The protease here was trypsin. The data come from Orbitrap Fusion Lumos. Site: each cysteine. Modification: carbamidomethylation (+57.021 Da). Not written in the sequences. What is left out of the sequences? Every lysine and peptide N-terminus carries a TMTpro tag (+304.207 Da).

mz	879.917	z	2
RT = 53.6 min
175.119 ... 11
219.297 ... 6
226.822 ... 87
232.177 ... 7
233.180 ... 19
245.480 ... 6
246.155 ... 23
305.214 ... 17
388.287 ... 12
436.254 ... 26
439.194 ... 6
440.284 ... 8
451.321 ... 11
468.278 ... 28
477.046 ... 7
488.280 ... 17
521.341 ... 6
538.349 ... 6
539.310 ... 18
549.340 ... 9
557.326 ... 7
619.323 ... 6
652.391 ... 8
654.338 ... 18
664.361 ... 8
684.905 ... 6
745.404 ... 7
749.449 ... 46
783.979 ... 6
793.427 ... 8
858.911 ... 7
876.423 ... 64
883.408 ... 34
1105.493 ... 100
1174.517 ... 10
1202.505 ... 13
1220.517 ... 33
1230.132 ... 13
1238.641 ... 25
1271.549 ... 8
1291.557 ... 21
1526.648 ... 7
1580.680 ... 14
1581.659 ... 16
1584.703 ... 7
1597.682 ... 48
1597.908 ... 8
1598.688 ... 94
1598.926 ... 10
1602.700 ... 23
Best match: YAN[Deamidated]NDMQELEAR (99%)
Modifications: deamidation on N3 | Elemental formula: C67[13C]7H116N18[15N]2O27S | Matched intensity: 42% | Bond coverage: 7 of 11 | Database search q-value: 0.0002
Fragment annotation:
mz,ion
175.12,y(1)
246.16,y(2)
305.21,tag ion
440.28,a(1)
468.28,b(1)
488.28,y(4)
539.31,b(2)
654.34,b(3)
876.42,y(7)
883.41,b(5)
1105.49,y(9)
1202.51,y(10)-18
1220.52,y(10)
1271.55,b(8)
1291.56,y(11)
1584.70,b(11)